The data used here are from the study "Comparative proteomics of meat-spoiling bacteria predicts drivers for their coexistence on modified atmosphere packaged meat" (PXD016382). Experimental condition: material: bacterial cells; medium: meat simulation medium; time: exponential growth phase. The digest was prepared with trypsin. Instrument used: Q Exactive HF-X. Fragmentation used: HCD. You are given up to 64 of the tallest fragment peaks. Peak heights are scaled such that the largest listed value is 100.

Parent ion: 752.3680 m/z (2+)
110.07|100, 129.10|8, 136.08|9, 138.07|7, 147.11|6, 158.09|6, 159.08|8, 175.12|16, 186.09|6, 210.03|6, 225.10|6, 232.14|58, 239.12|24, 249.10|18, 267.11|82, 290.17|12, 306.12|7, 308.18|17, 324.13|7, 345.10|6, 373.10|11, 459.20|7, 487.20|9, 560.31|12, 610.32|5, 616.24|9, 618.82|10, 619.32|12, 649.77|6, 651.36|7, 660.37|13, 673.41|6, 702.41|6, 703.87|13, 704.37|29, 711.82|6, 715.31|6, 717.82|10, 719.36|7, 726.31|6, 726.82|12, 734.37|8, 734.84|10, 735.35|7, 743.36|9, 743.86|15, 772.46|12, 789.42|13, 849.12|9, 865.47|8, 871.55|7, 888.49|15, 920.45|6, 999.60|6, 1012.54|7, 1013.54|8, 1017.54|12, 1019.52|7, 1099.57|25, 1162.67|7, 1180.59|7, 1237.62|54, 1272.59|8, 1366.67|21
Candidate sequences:
  HEGYEVETVLDGR 99%
Formula: C64H98N18O24
Precursor error: +14.2 ppm
Backbone bonds with an ion: 9 of 12
Neutral mass: 1502.721 Da
Ions assigned: 110.07 -> immonium H, 136.08 -> immonium Y, 158.09 -> y1-NH3, 175.12 -> y1, 232.14 -> y2, 239.12 -> a2, 249.10 -> b2-H2O, 267.11 -> b2, 306.12 -> b3-H2O, 324.13 -> b3, 459.20 -> a4, 487.20 -> b4, 610.32 -> y11-H2O 2+, 616.24 -> b5, 619.32 -> y11 2+, 660.37 -> y6, 715.31 -> b6, 743.36 -> p-H2O 2+, 743.86 -> p-NH3 2+, 789.42 -> y7, 888.49 -> y8, 1017.54 -> y9, 1180.59 -> y10, 1237.62 -> y11, 1272.59 -> b11, 1366.67 -> y12